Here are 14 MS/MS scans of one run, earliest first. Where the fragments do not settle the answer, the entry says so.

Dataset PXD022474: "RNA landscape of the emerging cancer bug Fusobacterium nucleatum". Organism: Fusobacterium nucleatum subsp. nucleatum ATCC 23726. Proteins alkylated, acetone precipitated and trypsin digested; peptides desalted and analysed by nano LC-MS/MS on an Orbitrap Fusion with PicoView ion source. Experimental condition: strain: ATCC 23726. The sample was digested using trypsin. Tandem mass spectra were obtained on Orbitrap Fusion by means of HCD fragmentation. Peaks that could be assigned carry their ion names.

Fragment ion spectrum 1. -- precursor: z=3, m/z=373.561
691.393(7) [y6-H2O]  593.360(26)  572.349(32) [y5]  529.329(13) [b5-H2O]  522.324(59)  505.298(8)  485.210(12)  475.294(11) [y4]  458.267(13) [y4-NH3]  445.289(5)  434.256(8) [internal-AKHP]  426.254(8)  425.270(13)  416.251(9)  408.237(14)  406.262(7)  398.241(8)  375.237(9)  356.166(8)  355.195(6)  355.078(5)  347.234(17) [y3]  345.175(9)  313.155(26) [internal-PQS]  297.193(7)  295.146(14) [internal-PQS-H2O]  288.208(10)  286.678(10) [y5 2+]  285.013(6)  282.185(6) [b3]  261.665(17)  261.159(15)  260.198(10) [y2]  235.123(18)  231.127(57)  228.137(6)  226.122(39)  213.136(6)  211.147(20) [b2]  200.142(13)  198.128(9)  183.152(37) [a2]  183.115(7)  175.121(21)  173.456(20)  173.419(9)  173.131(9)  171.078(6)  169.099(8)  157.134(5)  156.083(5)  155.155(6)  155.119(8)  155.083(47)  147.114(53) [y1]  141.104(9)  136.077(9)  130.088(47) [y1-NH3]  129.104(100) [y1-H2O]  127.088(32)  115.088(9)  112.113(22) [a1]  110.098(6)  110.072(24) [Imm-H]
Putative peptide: (+26)-LAAKHPQSIK
Confidence: 85%
Theoretical neutral mass: 1117.6608 Da
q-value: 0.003
Residues whose order the peaks leave open: L1-A2, K4-H5

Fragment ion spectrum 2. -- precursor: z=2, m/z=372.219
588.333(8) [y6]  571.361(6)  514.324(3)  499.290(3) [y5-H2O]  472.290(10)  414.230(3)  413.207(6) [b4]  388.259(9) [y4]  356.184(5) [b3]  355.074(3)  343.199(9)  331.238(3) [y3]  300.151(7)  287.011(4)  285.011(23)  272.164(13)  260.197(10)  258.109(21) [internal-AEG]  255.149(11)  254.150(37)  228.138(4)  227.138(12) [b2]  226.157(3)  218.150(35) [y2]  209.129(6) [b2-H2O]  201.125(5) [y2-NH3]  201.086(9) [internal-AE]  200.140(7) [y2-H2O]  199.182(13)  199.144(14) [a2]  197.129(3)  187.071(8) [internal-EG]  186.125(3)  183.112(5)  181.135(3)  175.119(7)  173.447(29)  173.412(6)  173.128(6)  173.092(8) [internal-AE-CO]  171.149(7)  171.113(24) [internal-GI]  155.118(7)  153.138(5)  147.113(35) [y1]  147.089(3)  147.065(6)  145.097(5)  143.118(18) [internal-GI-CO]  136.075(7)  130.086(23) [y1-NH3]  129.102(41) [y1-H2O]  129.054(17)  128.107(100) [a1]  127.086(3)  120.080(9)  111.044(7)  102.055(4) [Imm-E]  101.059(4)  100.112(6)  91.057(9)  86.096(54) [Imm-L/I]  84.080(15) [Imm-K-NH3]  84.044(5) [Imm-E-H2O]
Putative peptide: (ac)-IAEGIAK
Confidence: 90%
Theoretical neutral mass: 742.4225 Da
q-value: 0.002
Residues whose order the peaks leave open: none

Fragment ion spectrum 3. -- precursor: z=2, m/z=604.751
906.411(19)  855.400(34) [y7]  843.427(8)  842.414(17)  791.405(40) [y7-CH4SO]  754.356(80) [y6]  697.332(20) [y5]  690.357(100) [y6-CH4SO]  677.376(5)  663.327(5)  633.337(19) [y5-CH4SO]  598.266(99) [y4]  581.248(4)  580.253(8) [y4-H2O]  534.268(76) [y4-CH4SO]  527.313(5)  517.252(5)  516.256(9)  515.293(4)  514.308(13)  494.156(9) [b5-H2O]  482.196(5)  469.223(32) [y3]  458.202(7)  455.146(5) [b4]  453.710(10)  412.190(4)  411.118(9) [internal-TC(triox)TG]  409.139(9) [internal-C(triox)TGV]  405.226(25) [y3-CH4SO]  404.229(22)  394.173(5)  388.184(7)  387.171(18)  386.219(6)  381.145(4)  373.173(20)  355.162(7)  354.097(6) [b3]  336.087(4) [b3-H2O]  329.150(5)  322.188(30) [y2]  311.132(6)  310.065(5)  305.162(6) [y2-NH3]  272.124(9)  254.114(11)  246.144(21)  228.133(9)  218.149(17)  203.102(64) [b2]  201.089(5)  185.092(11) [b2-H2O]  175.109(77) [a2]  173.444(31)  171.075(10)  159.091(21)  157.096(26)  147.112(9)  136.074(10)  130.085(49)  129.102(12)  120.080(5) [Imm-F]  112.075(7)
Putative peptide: TTC(triox)TGVEM(ox)FR
Confidence: 90%
Theoretical neutral mass: 1207.4849 Da
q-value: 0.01
Residues whose order the peaks leave open: F9-R10

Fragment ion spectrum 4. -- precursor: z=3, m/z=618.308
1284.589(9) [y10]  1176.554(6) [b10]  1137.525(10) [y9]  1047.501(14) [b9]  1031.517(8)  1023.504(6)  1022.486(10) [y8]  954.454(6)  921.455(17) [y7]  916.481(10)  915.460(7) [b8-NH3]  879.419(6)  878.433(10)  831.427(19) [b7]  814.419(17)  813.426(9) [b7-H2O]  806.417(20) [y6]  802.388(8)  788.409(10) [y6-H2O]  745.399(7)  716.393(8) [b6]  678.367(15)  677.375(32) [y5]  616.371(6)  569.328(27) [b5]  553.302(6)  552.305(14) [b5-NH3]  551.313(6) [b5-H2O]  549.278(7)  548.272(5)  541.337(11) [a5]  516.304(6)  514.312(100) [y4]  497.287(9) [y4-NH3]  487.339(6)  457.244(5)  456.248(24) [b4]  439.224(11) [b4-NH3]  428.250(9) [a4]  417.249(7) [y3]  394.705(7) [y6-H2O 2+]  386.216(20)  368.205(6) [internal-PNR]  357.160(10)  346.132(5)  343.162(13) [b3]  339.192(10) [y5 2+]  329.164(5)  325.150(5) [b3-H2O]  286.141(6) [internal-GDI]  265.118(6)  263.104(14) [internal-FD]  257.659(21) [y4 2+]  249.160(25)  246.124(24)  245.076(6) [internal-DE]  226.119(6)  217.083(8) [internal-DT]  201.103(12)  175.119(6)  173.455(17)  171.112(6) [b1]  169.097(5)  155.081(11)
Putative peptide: (ac)-KGDIIFDTDEYPNRK
Confidence: 90%
Theoretical neutral mass: 1851.9003 Da
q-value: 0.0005
Residues whose order the peaks leave open: G2-D3, N13-K15

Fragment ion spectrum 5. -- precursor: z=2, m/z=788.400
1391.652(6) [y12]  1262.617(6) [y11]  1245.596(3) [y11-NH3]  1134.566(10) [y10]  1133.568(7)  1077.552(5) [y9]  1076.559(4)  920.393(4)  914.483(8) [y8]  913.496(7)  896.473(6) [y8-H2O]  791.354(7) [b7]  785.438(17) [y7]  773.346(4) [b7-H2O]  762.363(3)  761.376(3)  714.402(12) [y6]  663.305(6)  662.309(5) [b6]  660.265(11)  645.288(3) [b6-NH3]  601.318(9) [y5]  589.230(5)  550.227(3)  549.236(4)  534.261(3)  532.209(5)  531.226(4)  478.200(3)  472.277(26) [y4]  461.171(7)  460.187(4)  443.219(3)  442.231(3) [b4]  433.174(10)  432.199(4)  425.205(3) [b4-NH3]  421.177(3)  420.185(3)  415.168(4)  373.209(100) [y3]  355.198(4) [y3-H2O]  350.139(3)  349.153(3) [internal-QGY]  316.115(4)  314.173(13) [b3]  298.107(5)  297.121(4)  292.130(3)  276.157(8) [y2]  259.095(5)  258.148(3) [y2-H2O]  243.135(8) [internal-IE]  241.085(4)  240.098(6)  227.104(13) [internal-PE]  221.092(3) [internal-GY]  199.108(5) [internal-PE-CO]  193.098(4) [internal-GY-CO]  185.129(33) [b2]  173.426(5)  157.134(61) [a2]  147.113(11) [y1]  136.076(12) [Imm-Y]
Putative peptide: AIEQGYQ(deam)ALEVPEK
Confidence: 90%
Competing matches: AIEQ(deam)GYQALEVPEK (prob. 5%)
Theoretical neutral mass: 1574.7828 Da
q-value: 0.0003
Residues whose order the peaks leave open: A1-I2

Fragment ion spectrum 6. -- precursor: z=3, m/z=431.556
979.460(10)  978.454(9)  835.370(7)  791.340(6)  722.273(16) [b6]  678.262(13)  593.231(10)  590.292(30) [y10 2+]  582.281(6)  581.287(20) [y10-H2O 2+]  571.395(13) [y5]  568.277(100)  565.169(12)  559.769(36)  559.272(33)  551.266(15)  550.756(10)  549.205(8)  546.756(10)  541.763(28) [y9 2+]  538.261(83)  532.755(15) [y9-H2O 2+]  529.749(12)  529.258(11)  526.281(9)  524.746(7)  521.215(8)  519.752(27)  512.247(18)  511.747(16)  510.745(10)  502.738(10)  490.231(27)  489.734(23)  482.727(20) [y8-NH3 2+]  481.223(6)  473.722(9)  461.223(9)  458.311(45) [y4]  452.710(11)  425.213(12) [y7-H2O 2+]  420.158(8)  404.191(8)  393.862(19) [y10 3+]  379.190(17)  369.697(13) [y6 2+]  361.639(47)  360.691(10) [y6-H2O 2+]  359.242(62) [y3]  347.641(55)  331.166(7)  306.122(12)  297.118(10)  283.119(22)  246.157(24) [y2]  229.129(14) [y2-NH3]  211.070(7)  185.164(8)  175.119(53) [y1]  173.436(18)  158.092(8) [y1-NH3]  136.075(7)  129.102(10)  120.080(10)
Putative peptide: IPTNEELVIAR with a calcium ion in place of two protons (+37.947 Da); the site is not settled
Confidence: 90%

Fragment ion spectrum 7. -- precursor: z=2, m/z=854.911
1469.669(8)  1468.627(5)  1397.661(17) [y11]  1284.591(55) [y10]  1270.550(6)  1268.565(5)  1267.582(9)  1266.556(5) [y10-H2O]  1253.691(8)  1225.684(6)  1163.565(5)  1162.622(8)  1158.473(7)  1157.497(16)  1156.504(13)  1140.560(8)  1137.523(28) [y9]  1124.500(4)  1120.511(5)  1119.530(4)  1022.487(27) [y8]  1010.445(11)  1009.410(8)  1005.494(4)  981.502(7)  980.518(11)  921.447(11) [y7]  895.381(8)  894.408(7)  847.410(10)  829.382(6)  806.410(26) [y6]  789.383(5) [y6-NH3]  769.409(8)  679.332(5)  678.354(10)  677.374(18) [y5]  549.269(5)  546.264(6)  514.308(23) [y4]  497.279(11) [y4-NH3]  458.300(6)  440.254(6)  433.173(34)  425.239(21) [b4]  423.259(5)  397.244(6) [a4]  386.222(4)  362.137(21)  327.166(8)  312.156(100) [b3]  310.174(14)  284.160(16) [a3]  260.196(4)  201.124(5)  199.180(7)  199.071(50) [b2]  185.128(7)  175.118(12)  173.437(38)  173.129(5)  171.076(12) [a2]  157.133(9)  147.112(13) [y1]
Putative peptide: (+26)-GDIIFDTDEYPNRK
Confidence: 90%
Theoretical neutral mass: 1707.8104 Da
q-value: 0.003
Residues whose order the peaks leave open: G1-D2, P11-R13

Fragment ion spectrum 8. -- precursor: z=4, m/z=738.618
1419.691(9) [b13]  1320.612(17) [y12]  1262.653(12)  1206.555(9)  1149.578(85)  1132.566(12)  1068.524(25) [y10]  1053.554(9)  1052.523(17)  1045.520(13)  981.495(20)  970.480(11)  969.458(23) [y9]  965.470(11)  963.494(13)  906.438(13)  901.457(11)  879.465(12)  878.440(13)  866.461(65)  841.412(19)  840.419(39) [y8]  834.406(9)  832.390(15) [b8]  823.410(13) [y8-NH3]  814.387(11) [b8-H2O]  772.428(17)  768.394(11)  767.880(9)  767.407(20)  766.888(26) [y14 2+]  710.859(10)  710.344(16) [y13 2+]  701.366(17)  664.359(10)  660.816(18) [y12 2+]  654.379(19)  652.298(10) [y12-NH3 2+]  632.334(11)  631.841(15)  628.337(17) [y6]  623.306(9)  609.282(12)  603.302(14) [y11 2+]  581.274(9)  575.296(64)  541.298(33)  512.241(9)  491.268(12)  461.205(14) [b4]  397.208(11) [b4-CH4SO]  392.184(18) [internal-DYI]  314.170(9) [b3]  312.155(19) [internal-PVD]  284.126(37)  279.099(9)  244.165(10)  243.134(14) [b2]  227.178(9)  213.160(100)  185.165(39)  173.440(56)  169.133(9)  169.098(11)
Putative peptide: IEAM(ox)IGNSPVDYIIVN(deam)HVEPDHSGSIK
Confidence: 90%
Theoretical neutral mass: 2950.4382 Da
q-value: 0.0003
Residues whose order the peaks leave open: I1-E2, I5-S8, P9-I13, P20-D21, H22-K27

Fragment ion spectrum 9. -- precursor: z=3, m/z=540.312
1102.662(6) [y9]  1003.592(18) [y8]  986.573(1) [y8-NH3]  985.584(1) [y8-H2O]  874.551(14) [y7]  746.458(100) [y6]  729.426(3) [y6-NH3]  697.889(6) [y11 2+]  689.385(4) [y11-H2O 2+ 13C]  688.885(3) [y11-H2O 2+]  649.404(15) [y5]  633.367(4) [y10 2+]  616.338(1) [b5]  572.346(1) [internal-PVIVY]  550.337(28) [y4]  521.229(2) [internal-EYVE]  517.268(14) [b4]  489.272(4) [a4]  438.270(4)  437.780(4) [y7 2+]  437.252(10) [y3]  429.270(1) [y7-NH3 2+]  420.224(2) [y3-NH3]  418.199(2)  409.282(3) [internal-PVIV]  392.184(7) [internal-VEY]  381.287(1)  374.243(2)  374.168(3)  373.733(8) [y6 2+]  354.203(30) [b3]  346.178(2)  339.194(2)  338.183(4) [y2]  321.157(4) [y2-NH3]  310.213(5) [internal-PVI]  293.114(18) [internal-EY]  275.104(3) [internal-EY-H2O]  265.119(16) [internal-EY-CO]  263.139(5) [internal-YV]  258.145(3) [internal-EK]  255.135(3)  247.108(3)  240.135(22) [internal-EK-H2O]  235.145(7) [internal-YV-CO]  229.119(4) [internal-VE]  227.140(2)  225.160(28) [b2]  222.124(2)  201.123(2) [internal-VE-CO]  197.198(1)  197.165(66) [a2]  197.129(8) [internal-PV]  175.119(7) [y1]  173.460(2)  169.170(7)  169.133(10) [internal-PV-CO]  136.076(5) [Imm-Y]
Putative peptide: (+26)-VVEYVEKPVIVYR
Confidence: 90%
Theoretical neutral mass: 1617.9130 Da
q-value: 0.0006
Residues whose order the peaks leave open: V1-V2

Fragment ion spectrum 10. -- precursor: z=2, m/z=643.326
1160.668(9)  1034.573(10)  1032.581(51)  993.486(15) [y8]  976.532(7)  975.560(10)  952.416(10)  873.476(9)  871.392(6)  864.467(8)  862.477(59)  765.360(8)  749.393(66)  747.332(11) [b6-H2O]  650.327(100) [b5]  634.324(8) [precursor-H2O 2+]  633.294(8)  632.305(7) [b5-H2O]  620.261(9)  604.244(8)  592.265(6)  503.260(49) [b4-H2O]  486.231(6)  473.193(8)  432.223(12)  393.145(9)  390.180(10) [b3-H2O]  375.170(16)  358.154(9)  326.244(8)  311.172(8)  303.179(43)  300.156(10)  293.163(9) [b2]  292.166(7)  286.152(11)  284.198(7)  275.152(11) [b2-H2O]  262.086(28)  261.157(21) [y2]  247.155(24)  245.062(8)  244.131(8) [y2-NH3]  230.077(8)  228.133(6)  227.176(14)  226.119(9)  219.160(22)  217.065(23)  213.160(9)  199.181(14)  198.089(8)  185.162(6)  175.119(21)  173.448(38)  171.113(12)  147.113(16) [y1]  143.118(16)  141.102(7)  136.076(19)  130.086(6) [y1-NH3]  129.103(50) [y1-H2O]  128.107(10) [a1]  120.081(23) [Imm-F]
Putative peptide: (ac)-IHDLEDFINK
Confidence: 40%

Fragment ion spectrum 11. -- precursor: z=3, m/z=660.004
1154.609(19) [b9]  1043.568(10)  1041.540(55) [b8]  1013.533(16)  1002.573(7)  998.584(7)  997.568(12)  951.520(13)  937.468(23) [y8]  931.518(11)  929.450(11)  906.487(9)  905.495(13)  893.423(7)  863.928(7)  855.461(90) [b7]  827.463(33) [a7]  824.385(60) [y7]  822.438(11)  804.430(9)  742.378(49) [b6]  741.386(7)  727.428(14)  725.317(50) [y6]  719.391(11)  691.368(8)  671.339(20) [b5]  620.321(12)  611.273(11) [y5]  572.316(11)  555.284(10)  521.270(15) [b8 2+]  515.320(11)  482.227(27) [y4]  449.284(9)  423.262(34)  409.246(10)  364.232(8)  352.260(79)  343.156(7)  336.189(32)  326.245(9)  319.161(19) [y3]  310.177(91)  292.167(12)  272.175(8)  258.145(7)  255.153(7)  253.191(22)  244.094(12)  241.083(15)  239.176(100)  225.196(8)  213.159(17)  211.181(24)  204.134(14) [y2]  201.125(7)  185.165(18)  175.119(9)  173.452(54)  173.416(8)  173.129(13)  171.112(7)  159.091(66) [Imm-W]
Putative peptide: (ac)-LTREEAIWLVNEYDGK
Confidence: 50%

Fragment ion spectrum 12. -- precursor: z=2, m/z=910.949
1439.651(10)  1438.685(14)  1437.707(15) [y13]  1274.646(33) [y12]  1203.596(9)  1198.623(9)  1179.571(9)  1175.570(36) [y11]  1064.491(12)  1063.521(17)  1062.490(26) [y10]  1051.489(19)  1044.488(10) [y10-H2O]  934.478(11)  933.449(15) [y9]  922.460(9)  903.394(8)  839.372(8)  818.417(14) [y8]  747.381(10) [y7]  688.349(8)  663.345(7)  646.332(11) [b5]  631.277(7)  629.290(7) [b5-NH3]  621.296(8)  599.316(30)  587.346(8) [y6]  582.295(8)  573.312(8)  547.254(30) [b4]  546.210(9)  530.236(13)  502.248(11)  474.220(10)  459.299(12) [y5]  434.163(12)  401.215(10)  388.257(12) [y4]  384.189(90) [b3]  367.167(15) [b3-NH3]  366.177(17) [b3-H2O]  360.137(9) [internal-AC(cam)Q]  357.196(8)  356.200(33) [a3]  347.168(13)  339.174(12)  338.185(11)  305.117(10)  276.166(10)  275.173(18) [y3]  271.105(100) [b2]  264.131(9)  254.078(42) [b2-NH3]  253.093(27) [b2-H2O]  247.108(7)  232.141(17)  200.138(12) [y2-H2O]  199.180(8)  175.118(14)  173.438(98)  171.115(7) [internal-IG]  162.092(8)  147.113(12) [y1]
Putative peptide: (ac)-NNLYVIEDAC(cam)QAIGAK
Confidence: 40%

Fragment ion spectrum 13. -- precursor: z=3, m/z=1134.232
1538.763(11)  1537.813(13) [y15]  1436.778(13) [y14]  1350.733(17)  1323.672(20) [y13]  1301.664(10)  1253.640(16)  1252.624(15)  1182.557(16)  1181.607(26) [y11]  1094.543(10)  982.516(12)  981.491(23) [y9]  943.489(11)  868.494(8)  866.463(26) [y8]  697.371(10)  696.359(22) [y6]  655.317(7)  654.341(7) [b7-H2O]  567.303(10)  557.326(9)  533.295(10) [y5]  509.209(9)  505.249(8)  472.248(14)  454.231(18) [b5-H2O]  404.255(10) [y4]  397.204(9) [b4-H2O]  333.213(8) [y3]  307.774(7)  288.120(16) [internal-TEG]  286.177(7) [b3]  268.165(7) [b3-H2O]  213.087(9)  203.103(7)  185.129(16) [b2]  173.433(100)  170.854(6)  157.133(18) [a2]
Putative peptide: ALTEGLSAQQTDEEFNKTLAASIDGIYEASVK selected as M+1
Confidence: 85%
Theoretical neutral mass: 3398.6729 Da
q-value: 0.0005
Residues whose order the peaks leave open: A1-L2, E4-K17, S22-I23, G25-I26, S30-K32

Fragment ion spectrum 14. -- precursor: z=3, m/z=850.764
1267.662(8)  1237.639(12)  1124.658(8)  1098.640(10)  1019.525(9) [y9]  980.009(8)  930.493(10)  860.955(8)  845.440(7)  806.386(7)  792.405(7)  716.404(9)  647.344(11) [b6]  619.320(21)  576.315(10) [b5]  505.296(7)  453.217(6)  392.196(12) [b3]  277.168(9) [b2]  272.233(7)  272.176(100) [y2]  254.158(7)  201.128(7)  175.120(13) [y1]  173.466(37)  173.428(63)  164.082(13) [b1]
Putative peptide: (+26)-HLDIAASLTM(ox)EGLHGIIDAYDPR
Confidence: 40%